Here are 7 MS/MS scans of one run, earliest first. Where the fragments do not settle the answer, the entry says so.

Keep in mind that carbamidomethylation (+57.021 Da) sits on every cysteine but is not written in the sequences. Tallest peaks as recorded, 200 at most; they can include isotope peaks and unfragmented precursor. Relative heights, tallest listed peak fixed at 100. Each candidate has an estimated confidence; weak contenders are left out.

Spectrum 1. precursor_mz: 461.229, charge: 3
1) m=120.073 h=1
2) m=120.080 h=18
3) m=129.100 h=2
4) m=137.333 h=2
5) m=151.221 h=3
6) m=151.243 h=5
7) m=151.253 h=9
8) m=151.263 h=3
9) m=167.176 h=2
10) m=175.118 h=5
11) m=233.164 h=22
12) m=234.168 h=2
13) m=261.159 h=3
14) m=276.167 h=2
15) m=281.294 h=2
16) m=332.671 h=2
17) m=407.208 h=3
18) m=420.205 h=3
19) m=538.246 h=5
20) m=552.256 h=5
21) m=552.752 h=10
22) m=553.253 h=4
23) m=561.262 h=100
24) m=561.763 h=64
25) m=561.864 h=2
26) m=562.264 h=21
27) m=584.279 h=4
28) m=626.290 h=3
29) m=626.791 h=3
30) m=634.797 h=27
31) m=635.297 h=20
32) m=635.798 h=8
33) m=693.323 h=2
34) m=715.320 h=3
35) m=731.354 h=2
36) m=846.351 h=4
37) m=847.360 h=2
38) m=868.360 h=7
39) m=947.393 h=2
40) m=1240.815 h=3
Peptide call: IFPRGSGEMMTR
Probability correct: 99%
Matched intensity: 86%
Cleavages seen: 7 of 11
Species: Homo sapiens
Measured neutral mass: 1380.665 Da
Matched peaks: 175.118 -> y1, 276.167 -> y2, 407.208 -> y3, 538.246 -> y4, 868.360 -> y8, 561.262 -> y10++, 634.797 -> y11++, 261.159 -> b2, 552.256 -> y10-H2O++, 552.752 -> y10-NH3++, 626.290 -> y11-NH3++, 233.164 -> a2, 584.279 -> int PRGSGE, 120.080 -> imm. F, 234.168 -> a2 M+1, 553.253 -> y10-NH3++ M+1, 561.763 -> y10++ M+1, 562.264 -> y10++ M+2, 626.791 -> y11-NH3++ M+1, 635.297 -> y11++ M+1, 635.798 -> y11++ M+2

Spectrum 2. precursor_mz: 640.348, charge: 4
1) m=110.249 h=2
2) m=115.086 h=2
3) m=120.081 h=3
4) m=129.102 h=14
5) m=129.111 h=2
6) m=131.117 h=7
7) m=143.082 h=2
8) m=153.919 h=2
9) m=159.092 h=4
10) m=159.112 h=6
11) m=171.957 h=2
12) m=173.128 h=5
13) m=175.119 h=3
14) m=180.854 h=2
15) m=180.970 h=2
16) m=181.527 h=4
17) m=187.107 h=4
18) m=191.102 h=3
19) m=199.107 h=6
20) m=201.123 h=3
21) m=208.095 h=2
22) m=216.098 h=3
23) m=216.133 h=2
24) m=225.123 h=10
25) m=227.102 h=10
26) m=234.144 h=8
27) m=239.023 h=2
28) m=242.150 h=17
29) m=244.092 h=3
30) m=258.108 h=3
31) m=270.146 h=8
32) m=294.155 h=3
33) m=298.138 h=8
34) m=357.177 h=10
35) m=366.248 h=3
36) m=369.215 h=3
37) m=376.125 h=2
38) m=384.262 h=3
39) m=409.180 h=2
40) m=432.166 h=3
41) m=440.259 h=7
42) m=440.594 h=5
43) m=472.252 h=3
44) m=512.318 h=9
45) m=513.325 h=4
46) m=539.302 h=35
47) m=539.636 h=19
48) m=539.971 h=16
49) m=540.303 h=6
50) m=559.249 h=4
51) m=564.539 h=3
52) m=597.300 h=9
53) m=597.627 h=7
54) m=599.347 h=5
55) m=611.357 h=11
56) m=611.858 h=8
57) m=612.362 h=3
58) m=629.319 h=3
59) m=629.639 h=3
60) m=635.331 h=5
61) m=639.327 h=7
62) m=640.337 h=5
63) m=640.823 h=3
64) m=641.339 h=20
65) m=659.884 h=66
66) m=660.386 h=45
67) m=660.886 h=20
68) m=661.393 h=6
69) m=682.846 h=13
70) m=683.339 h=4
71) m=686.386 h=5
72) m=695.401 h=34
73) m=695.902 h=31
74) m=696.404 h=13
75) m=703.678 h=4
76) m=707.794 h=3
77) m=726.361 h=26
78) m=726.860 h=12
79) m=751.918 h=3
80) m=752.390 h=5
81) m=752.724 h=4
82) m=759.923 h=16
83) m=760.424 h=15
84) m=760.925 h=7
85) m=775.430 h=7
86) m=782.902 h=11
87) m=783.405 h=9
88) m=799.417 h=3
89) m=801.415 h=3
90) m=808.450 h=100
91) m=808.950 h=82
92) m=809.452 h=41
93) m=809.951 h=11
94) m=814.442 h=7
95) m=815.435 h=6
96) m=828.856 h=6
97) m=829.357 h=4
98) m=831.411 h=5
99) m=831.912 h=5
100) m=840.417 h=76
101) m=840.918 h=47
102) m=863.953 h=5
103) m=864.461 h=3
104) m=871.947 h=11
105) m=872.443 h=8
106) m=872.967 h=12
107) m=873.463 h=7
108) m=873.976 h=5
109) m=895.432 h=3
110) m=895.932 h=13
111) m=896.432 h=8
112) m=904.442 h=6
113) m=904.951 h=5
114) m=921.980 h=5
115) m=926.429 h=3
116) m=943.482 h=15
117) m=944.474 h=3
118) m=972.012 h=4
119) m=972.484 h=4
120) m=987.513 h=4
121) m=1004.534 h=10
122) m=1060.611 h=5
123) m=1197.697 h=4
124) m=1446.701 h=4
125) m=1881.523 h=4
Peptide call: AAKLQSSQEPEAPPPRDVALLQGR
Probability correct: 99%
Matched intensity: 57%
Cleavages seen: 12 of 23
Species: Homo sapiens
Measured neutral mass: 2557.363 Da
Matched peaks: 175.119 -> y1, 611.357 -> y11++, 659.884 -> y12++, 440.259 -> y12+++, 695.401 -> y13++, 759.923 -> y14++, 808.450 -> y15++, 539.302 -> y15+++, 872.967 -> y16++, 143.082 -> b2, 384.262 -> b4, 512.318 -> b5, 599.347 -> b6, 686.386 -> b7, 814.442 -> b8, 943.482 -> b9, 472.252 -> b9++, 863.953 -> y16-H2O++, 972.012 -> y18-NH3++, 366.248 -> b4-H2O, 115.086 -> a2, 199.107 -> int EP-CO, 216.098 -> int QS, 227.102 -> int EP, 242.150 -> int LQ, 258.108 -> int QE, 298.138 -> int PEA, 440.594 -> y12+++ M+1, 513.325 -> b5 M+1, 539.636 -> y15+++ M+1, 539.971 -> y15+++ M+2, 540.303 -> y15+++ M+3, 611.858 -> y11++ M+1, 612.362 -> y11++ M+2, 660.386 -> y12++ M+1, 660.886 -> y12++ M+2, 661.393 -> y12++ M+3, 695.902 -> y13++ M+1, 696.404 -> y13++ M+2, 760.424 -> y14++ M+1, 760.925 -> y14++ M+2, 808.950 -> y15++ M+1, 809.452 -> y15++ M+2, 809.951 -> y15++ M+3, 864.461 -> y16-H2O++ M+1, 873.463 -> y16++ M+1

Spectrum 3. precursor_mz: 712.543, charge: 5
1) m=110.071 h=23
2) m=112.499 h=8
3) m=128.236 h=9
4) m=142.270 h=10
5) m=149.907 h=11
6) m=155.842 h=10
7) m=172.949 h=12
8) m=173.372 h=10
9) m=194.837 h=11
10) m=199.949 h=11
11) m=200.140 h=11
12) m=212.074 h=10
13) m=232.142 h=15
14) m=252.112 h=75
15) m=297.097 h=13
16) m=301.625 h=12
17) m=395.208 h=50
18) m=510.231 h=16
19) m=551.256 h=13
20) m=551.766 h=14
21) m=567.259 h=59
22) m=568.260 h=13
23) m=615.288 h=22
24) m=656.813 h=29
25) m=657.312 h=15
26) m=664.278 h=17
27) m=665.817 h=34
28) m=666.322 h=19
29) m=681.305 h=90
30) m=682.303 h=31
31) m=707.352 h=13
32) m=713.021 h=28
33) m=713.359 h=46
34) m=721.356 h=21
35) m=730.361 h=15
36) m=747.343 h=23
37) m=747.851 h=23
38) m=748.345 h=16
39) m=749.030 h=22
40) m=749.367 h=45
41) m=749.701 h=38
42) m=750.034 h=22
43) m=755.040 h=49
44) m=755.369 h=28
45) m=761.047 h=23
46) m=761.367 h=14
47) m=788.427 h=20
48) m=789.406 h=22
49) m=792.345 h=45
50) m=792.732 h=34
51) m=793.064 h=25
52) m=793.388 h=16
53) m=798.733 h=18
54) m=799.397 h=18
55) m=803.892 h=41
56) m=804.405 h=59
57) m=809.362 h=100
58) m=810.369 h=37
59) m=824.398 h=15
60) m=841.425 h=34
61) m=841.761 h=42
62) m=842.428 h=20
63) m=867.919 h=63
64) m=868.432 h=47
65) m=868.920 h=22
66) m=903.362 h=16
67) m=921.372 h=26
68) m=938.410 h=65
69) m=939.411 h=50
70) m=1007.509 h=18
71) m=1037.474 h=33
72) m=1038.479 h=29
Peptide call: HNPTVTGHQEQTYLQKETSTLQVEQNGDYGR
Probability correct: 99%
Matched intensity: 59%
Cleavages seen: 18 of 30
Species: Homo sapiens
Measured neutral mass: 3557.679 Da
Matched peaks: 232.142 -> y2, 395.208 -> y3, 510.231 -> y4, 567.259 -> y5, 681.305 -> y6, 809.362 -> y7, 938.410 -> y8, 1037.474 -> y9, 252.112 -> b2, 707.352 -> b7, 551.256 -> b10++, 615.288 -> b11++, 665.817 -> b12++, 747.343 -> b13++, 803.892 -> b14++, 867.919 -> b15++, 761.047 -> b20+++, 798.733 -> b21+++, 841.425 -> b22+++, 664.278 -> y6-NH3, 792.345 -> y7-NH3, 921.372 -> y8-NH3, 656.813 -> b12-H2O++, 110.071 -> imm. H, 568.260 -> y5 M+1, 657.312 -> b12-H2O++ M+1, 666.322 -> b12++ M+1, 682.303 -> y6 M+1, 747.851 -> b13++ M+1, 810.369 -> y7 M+1, 841.761 -> b22+++ M+1, 939.411 -> y8 M+1, 1038.479 -> y9 M+1

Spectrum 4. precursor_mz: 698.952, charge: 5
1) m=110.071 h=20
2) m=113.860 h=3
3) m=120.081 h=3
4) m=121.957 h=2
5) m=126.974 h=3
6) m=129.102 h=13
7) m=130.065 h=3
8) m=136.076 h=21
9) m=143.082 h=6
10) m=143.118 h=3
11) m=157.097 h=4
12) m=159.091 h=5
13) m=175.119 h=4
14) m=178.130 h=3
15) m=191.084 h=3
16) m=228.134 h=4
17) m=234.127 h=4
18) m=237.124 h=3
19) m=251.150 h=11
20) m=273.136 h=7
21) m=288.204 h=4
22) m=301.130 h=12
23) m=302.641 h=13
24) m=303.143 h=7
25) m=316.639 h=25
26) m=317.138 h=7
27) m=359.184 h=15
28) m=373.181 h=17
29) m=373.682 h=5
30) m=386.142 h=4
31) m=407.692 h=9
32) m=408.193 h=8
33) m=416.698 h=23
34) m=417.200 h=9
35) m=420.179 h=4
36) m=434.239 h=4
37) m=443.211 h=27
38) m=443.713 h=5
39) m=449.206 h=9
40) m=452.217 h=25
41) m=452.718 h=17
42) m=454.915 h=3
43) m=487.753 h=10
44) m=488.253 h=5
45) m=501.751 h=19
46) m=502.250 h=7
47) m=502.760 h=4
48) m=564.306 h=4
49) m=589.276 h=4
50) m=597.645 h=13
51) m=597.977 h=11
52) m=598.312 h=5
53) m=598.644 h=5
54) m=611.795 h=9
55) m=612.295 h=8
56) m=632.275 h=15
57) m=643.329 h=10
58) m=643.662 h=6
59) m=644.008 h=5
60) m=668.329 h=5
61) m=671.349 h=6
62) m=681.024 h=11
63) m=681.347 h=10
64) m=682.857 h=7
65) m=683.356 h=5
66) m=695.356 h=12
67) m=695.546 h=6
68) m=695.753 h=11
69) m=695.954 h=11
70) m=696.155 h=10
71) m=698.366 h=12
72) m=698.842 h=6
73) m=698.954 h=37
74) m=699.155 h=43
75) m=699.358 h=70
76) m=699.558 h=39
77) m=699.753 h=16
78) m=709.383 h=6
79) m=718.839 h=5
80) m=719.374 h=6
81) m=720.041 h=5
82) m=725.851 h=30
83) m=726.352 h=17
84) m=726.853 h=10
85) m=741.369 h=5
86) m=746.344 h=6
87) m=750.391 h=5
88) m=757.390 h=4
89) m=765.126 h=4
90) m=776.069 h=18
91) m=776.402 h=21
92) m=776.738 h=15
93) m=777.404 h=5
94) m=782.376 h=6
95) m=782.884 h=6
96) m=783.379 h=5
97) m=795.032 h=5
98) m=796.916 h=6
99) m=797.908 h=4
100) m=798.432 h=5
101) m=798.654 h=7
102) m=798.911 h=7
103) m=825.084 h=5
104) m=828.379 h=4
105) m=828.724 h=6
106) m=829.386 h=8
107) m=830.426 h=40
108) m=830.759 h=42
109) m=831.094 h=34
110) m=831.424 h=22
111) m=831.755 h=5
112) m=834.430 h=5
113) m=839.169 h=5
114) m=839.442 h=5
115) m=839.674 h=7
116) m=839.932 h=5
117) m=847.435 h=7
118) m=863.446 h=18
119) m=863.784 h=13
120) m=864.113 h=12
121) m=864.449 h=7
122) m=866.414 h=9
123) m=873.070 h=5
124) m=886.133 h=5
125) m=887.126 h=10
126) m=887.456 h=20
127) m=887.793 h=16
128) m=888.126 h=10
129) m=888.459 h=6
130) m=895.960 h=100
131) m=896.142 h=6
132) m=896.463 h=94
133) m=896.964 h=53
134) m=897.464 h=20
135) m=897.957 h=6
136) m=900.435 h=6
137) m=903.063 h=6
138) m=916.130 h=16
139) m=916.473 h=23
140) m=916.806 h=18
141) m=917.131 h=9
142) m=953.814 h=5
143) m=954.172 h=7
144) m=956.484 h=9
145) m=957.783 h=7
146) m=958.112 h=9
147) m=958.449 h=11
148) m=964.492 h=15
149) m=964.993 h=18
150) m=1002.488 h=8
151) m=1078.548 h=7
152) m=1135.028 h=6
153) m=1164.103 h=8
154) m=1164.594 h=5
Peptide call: HYHGHLSAVYGLDLHPTIDVLVTCSRDSTAR
Probability correct: 99%
Matched intensity: 74%
Cleavages seen: 18 of 30
Species: Homo sapiens
Measured neutral mass: 3489.724 Da
Matched peaks: 175.119 -> y1, 434.239 -> y4, 682.857 -> y12++, 796.916 -> y14++, 847.435 -> y15++, 895.960 -> y16++, 597.645 -> y16+++, 964.492 -> y17++, 643.329 -> y17+++, 681.024 -> y18+++, 1078.548 -> y19++, 719.374 -> y19+++, 776.069 -> y21+++, 830.426 -> y22+++, 863.446 -> y23+++, 887.126 -> y24+++, 916.130 -> y25+++, 301.130 -> b2, 632.275 -> b5, 316.639 -> b5++, 373.181 -> b6++, 416.698 -> b7++, 452.217 -> b8++, 1002.488 -> b9, 501.751 -> b9++, 611.795 -> b11++, 668.329 -> b12++, 725.851 -> b13++, 671.349 -> b18+++, 887.456 -> y16-NH3++, 420.179 -> b3-H2O, 407.692 -> b7-H2O++, 443.211 -> b8-H2O++, 273.136 -> a2, 695.356 -> parent-H2O^5, 695.546 -> parent-NH3^5, 698.954 -> parent^5, 251.150 -> int HL, 449.206 -> int YGLD, 110.071 -> imm. H, 136.076 -> imm. Y, 317.138 -> b5++ M+1, 373.682 -> b6++ M+1, 408.193 -> b7-H2O++ M+1, 417.200 -> b7++ M+1, 443.713 -> b8-H2O++ M+1, 452.718 -> b8++ M+1, 502.250 -> b9++ M+1, 597.977 -> y16+++ M+1, 598.312 -> y16+++ M+2, 598.644 -> y16+++ M+3, 612.295 -> b11++ M+1, 643.662 -> y17+++ M+1, 683.356 -> y12++ M+1, 695.753 -> parent-NH3^5 M+1, 695.954 -> parent-NH3^5 M+2, 696.155 -> parent-NH3^5 M+3, 699.155 -> parent^5 M+1, 699.358 -> parent^5 M+2, 699.558 -> parent^5 M+3, 726.352 -> b13++ M+1, 726.853 -> b13++ M+2, 776.402 -> y21+++ M+1, 776.738 -> y21+++ M+2, 830.759 -> y22+++ M+1, 831.094 -> y22+++ M+2, 831.424 -> y22+++ M+3, 863.784 -> y23+++ M+1, 864.113 -> y23+++ M+2, 864.449 -> y23+++ M+3, 896.463 -> y16++ M+1, 896.964 -> y16++ M+2, 897.464 -> y16++ M+3, 916.473 -> y25+++ M+1, 916.806 -> y25+++ M+2, 964.993 -> y17++ M+1

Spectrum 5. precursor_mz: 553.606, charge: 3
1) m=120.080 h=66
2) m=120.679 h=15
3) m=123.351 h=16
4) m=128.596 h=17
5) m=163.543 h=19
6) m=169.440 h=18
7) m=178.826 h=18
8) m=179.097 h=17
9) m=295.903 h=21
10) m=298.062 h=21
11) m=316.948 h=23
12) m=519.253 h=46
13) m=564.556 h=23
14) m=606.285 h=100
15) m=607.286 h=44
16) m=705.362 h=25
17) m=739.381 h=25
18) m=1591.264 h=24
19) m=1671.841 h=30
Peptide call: EYKSIADFVSGAESR
Probability correct: 60%
Measured neutral mass: 1657.796 Da
Matched peaks: 519.253 -> y5, 606.285 -> y6, 705.362 -> y7, 120.080 -> imm. F, 607.286 -> y6 M+1

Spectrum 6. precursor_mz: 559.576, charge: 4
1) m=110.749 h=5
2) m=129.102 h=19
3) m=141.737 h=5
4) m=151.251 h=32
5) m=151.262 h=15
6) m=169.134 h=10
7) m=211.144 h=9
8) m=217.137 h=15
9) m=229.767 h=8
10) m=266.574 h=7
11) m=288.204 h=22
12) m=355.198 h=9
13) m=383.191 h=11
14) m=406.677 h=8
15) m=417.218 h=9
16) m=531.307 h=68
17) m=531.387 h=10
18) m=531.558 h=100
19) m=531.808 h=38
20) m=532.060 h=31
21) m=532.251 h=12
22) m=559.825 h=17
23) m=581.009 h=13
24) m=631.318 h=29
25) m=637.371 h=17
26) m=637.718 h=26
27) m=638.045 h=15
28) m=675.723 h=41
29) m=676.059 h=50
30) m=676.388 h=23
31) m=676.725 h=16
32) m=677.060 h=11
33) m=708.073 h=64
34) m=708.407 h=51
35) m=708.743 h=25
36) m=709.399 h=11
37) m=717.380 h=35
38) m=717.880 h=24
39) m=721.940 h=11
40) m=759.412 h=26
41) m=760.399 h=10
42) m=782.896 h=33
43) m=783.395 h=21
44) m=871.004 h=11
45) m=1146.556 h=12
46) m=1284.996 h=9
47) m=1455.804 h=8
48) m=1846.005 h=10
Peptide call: LPDGIGQLKQLSILKVDQNR
Probability correct: 90%
Matched intensity: 59%
Cleavages seen: 8 of 19
Species: Homo sapiens
Measured neutral mass: 2234.275 Da
Matched peaks: 417.218 -> y3, 532.251 -> y4, 631.318 -> y5, 759.412 -> y6, 637.371 -> y17+++, 675.723 -> y18+++, 708.073 -> y19+++, 531.307 -> y19++++, 211.144 -> b2, 383.191 -> b4, 355.198 -> a4, 531.558 -> y19++++ M+1, 531.808 -> y19++++ M+2, 532.060 -> y19++++ M+3, 676.059 -> y18+++ M+1, 676.388 -> y18+++ M+2, 676.725 -> y18+++ M+3, 708.407 -> y19+++ M+1, 708.743 -> y19+++ M+2

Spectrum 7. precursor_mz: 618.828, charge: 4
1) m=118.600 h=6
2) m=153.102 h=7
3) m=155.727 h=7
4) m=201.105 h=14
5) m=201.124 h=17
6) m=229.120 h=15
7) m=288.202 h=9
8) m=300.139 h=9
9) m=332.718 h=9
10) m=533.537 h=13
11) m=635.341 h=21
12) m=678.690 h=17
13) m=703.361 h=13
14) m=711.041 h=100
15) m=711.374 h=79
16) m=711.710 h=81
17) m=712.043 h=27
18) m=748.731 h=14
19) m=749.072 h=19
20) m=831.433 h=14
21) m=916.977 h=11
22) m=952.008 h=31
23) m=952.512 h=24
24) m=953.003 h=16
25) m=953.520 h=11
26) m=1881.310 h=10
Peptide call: EVIPMAAVKQALREAGDEFELR
Probability correct: 90%
Matched intensity: 79%
Cleavages seen: 7 of 21
Species: Homo sapiens
Measured neutral mass: 2471.283 Da
Matched peaks: 288.202 -> y2, 703.361 -> y12++, 831.433 -> y14++, 952.008 -> y17++, 678.690 -> y18+++, 711.041 -> y19+++, 748.731 -> y20+++, 229.120 -> b2, 201.124 -> a2, 300.139 -> int PMA, 711.374 -> y19+++ M+1, 711.710 -> y19+++ M+2, 712.043 -> y19+++ M+3, 749.072 -> y20+++ M+1, 952.512 -> y17++ M+1

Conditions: The sample originates from Homo sapiens. The study asks whether N-terminal cysteine proteins are acetylated by NatA or oxidised by the oxygen-sensing enzyme ADO. Here, FLAG-tagged JunB was immunoprecipitated from ADO knockout HAP1 cells treated with control siRNA or siRNA against NAA10 or NAA20, with two biological replicates each. The JunB N-terminal acetylation status was then determined by LC-MS/MS. Sample conditions: strain: HAP1; material: cells; genotype: ADO knockout, transfected with JUNB-FLAG plasmid; health: chronic myelogenous leukemia derived cell line; treatment: non-targeting control siRNA; dose: 25 nM siRNA; medium: IMDM; extract: JUNB-FLAG immunoprecipitation (Flag-Trap), Arg-C digest. MS/MS on Orbitrap Eclipse, fragmentation by HCD.